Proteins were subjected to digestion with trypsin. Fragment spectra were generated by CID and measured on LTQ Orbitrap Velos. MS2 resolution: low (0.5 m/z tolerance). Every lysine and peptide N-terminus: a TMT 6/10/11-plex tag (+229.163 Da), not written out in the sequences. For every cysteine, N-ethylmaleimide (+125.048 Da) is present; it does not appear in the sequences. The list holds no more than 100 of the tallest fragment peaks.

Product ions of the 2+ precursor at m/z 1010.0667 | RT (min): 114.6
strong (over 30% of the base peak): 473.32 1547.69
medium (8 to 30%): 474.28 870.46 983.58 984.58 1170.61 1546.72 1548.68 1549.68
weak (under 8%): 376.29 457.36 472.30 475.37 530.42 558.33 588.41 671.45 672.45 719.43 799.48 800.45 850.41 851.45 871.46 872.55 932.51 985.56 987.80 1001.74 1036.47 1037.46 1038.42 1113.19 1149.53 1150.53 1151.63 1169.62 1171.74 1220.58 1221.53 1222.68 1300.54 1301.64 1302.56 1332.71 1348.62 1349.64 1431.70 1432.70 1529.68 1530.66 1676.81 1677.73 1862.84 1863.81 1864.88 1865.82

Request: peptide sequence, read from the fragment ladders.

A precursor at m/z 1010.0667 with charge 2+ means a neutral mass of 2018.119 Da.

Reading the y ions from the C-terminus, with water plus a proton (19.018) as the start:
y1 376.29: +357.27 = K(+229.16)
y2 473.32: +97.03 = P
y3 588.41: +115.09 = D
y4 719.43: +131.02 = M
y5 850.41: +130.98 = M
y6 1036.47: +186.06 = W
y7 1149.53: +113.06 = L/I
y8 1220.58: +71.05 = A
MH+ minus the last y ion: 798.55 = an unassigned stretch

Starting from a proton (1.007), the b series reads from the N-terminus:
b 558.33: +557.32 = an unassigned stretch
b 671.45: +113.12 = L/I
b 799.48: +128.03 = Q
b 870.46: +70.98 = A
b 983.58: +113.12 = L/I
b 1169.62: +186.04 = W
b 1431.70: +262.08 = a gap, perhaps D + F, or D + M(+15.99), or M + M, or V + Y
b 1546.72: +115.02 = D
Mass difference, last b ion to MH+ minus H2O: 454.40 = a gap, perhaps K(+229.16) + P

Together the steps give (557.32 Da)LQALWMMDPK, with each open stretch written as its mass. L stands for leucine or isoleucine, which have the same mass.

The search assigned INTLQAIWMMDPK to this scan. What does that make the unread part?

557.32 = [+229.1629]-INT (calculated 557.338)
Peptide mass: 2018.110 Da (calculated).

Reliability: very strong
Peak identities:
- y1, 376.29
- y2, 473.32
- y2 13C, 474.28
- b3, 558.33
- y3, 588.41
- b4, 671.45
- b4 13C, 672.45
- y4, 719.43
- b5, 799.48
- y5, 850.41
- y5 13C, 851.45
- b6, 870.46
- b7, 983.58
- y6, 1036.47
- y7, 1149.53
- b8, 1169.62
- y8, 1220.58
- b10, 1431.70
- b11-NH3, 1529.68
- b11, 1546.72